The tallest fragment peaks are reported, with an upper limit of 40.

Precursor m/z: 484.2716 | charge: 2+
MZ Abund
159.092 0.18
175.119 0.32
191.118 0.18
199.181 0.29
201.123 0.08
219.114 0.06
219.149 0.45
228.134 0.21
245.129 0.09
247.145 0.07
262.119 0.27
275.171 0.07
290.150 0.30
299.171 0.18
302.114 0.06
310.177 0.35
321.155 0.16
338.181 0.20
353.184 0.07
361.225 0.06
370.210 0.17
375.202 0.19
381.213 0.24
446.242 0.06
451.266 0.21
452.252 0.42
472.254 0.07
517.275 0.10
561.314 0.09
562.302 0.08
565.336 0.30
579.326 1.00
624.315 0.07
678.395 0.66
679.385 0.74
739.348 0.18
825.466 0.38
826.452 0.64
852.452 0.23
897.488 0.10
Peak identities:
  175.119 y1
  338.181 y2
  451.266 y3
  579.326 y4
  678.395 y5
  825.466 y6
  290.150 b3
  517.275 b5
  321.155 y2-NH3
  561.314 y4-H2O
  562.302 y4-NH3
  375.202 internal FVQ
  446.242 internal AFVQ
Best candidate: AAFVQLYR
P(correct): 99%
Mods: none | Formula: C46H70N12O11 | Matched intensity: 39% | Cleavages seen: 6 of 7 | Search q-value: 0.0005 | Protein: EF-hand domain-containing protein (THAPS_23452, B5YMV4) | Residues: 93-100 | Neutral mass: 966.529 Da | Order taken from the database: none

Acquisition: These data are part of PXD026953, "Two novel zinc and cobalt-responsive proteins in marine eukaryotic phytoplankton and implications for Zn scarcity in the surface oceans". The proteins had been digested by trypsin. MS instrument: Q Exactive.